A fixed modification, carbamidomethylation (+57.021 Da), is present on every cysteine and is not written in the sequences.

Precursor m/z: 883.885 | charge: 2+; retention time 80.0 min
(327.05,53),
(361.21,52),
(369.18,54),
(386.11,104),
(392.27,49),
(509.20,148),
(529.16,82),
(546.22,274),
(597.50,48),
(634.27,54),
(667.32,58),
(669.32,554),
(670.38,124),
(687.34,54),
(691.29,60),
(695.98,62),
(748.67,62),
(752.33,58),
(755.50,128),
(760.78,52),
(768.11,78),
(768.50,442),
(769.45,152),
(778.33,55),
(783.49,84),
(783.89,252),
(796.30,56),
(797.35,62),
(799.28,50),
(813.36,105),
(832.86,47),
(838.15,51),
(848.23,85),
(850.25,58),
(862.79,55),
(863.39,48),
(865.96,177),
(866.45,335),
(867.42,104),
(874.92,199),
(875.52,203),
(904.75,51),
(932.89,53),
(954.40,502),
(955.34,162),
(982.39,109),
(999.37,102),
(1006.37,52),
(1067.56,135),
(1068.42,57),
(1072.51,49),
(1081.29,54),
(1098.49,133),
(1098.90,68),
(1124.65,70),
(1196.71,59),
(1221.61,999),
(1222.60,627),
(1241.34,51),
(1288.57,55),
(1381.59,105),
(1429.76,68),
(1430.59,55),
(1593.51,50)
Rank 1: AEANCPGLWVCGNYR - high
Modified residues: only the fixed ones
Molecular formula: C75H111N23O23S2
Theoretical neutral mass: 1765.7665 Da
Matched intensity: 67%
Bonds covered: 10 of 14
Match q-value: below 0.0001
Taxon: Prymnesium parvum
Precursor neutral mass: 1765.755 Da
Order not fixed by the main ion series: A3-N4, G12-R15
Labelled peaks: {"509.20": "y4", "669.32": "y5", "768.50": "y6", "954.40": "y7", "1067.56": "y8", "1124.65": "y9", "1221.61": "y10", "1381.59": "y11", "691.29": "y11(2+)", "783.89": "y13(2+)", "848.23": "y14(2+)", "386.11": "b4", "546.22": "b5", "813.36": "b8", "999.37": "b9", "1098.49": "b10", "369.18": "b4-NH3", "529.16": "b5-NH3", "796.30": "b8-NH3", "982.39": "b9-NH3", "874.92": "parent-H2O(2+)", "670.38": "y5 iso1", "769.45": "y6 iso1", "955.34": "y7 iso1", "1068.42": "y8 iso1", "1222.60": "y10 iso1"}

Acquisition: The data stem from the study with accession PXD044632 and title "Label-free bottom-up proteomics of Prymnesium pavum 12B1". Sample from Prymnesium parvum. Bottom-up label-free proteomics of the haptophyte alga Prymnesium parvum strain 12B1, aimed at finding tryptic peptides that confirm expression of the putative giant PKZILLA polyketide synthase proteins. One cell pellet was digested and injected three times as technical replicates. Sample details: strain: 12B1; material: lyophilized cell pellet; extract: tryptic peptides (urea/SDS lysate). The digest was prepared with trypsin. The mass spectrometer used was Orbitrap Fusion, with CID as the fragmentation method. Fragments were measured at unit resolution, so match them within 0.5 m/z.